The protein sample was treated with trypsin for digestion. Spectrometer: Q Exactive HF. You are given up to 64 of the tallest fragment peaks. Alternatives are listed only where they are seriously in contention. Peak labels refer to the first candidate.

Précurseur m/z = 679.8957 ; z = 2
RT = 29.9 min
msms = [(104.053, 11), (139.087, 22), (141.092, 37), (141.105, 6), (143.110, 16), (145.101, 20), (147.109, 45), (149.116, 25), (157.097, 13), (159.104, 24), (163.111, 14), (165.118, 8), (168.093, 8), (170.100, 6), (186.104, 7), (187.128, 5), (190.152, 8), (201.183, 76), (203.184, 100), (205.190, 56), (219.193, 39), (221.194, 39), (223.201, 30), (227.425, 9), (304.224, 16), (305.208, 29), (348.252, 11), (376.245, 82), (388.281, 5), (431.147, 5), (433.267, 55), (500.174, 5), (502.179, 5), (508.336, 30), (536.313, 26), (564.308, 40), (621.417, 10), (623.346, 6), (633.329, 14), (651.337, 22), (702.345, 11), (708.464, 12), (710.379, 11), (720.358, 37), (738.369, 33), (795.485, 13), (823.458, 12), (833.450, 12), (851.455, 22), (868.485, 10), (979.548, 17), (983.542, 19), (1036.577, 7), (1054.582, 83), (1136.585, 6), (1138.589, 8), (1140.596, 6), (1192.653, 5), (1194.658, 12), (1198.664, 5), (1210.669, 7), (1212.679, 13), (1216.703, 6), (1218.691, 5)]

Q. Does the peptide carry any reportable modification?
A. Yes, as follows: an iTRAQ 8-plex tag on the N-terminus and an iTRAQ 8-plex tag on K7.

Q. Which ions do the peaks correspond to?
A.
104.053	immonium M
305.208	whole tag
348.252	a1
376.245	b1
433.267	b2
508.336	y2
536.313	a3
564.308	b3
621.417	y3
623.346	a4
633.329	b4-H2O
651.337	b4
710.379	a5
720.358	b5-H2O
738.369	b5
795.485	y5
823.458	a6
833.450	b6-H2O
851.455	b6
983.542	y7

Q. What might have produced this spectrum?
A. [iTRAQ8plex]-AGMSSLK[iTRAQ8plex]G, probability 0.99

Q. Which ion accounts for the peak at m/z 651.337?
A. The peak at m/z 651.337 comes from b4, that is, the first 4 residues (AGMS), charge 1+.

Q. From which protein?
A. Chaperonin containing TCP1 subunit 6A (CCT6A, A0A452ETE8), residues 524 to 531; it is shared, with other genes numbering 5.